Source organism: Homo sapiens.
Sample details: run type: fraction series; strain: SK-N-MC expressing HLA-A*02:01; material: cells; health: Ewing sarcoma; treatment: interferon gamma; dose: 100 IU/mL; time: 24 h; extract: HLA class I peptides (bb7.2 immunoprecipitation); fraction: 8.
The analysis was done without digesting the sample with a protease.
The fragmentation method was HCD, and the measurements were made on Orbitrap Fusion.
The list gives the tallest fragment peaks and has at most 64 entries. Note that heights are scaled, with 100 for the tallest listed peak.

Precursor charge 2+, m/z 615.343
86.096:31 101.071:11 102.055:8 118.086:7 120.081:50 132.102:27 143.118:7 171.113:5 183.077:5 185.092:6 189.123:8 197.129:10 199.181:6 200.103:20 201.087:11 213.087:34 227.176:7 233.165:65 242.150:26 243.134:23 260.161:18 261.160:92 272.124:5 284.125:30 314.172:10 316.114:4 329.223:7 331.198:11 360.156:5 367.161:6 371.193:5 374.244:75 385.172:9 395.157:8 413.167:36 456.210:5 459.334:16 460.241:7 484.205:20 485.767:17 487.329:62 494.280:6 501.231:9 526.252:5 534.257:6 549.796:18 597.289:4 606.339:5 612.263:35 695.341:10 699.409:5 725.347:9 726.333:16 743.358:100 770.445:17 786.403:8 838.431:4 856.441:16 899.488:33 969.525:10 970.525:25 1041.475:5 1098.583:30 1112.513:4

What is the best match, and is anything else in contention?
FLLLPDAEAQL
Confidence in the match: confident

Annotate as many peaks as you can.
86.096 (imm(L/I)); 101.071 (imm(Q)); 102.055 (imm(E)); 120.081 (imm(F)); 132.102 (y1); 183.077 (int. AE-H2O); 185.092 (int. PD-CO); 199.181 (int. LL-CO); 200.103 (int. AQ); 201.087 (int. AE); 213.087 (int. PD); 227.176 (int. LL); 233.165 (a2); 243.134 (y2-NH3); 260.161 (y2); 261.160 (b2); 272.124 (int. AEA); 284.125 (int. PDA); 314.172 (y3-NH3); 316.114 (int. DAE); 331.198 (y3); 374.244 (b3); 413.167 (int. PDAE); 459.334 (a4); 460.241 (y4); 484.205 (int. PDAEA); 487.329 (b4); 606.339 (p-H2O++); 612.263 (int. PDAEAQ); 699.409 (b6); 725.347 (y7-H2O); 726.333 (y7-NH3); 743.358 (y7); 770.445 (b7); 838.431 (y8-H2O); 856.441 (y8); 899.488 (b8); 969.525 (y9); 970.525 (b9); 1098.583 (b10)
Probably co-isolated: GLAEYPDFFAV/2 at m/z 614.80, with 118.086 (y1); 171.113 (b2); 189.123 (y2); 242.150 (b3); 371.193 (b4); 534.257 (b5); 695.341 (y6)